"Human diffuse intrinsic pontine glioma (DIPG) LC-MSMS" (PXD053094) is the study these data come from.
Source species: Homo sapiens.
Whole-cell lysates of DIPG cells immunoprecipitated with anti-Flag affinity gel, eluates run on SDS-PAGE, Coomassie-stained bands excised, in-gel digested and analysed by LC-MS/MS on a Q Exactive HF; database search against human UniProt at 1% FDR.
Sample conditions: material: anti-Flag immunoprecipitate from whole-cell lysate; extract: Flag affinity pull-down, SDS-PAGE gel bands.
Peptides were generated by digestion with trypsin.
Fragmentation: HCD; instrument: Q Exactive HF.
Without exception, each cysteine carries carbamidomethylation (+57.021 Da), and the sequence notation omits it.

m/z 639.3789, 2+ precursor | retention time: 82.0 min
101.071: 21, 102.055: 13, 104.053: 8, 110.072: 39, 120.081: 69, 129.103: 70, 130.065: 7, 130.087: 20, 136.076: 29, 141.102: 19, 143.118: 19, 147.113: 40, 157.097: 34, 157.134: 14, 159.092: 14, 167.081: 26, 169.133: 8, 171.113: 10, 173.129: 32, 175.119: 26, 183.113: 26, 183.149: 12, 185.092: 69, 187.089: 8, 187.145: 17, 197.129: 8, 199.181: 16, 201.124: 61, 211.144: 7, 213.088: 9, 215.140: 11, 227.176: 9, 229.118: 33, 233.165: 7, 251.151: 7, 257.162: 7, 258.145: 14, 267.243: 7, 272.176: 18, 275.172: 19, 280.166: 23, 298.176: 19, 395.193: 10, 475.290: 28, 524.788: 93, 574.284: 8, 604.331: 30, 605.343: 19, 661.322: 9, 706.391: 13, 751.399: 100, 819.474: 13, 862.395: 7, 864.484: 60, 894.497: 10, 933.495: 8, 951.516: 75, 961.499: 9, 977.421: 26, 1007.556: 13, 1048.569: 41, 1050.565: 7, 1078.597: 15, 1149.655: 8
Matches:
- KAALSALESFLK [fairly confident, 90%]
Modified residues: none
Share of listed intensity explained: 18%
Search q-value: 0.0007
Observed mass: 1276.743 Da
Peak annotations: 147.113: y1, 894.497: y8, 1078.597: y10, 1149.655: y11, 129.103: y1-H2O, 130.087: y1-NH3, 183.113: b2-NH3, 102.055: E immonium, 120.081: F immonium